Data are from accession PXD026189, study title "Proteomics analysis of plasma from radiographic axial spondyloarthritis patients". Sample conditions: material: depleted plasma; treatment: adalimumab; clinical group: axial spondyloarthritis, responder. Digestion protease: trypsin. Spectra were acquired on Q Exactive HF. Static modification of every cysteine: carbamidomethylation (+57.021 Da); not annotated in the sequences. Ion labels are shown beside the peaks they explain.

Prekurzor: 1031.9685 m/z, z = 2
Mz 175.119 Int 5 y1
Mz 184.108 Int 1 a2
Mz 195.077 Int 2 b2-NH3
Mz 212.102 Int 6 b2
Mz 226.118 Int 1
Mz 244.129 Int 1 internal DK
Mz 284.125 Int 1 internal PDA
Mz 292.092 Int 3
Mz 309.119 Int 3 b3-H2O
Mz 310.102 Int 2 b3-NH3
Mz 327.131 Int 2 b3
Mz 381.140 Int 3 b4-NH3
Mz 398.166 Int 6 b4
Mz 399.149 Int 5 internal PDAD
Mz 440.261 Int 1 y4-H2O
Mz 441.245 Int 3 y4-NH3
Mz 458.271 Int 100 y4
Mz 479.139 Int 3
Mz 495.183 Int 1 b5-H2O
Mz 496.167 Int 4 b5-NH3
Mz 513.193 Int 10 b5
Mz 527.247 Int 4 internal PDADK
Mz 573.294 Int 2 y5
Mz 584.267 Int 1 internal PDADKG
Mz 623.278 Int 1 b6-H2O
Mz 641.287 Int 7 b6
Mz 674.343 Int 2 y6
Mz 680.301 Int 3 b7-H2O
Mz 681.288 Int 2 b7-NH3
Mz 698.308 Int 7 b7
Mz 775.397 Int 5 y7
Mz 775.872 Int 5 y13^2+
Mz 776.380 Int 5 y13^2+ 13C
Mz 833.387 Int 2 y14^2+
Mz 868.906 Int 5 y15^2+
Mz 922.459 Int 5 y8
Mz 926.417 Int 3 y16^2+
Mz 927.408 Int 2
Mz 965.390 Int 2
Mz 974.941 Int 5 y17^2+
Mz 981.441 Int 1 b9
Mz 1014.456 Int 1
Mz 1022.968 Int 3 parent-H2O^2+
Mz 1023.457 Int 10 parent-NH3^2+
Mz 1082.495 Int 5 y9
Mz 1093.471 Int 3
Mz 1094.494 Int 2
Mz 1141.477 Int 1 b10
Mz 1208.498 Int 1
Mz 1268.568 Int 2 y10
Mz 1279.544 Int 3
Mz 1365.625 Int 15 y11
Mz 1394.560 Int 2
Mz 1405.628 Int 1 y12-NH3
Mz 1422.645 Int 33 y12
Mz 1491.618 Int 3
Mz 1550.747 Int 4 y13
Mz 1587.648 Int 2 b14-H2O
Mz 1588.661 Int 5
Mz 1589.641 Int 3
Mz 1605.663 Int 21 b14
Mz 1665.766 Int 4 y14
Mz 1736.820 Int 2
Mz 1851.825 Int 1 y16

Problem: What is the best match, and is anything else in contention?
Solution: NPDADKGPWCFTTDPSVR
Match probability: 0.99

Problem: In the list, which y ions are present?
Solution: y1, y4, y5, y6, y7, y8, y9, y10, y11, y12, y13, y14, y15, y16 and y17.

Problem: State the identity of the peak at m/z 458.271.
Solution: You are looking at y4 at m/z 458.271, which corresponds to the last 4 residues (PSVR), charge 1+.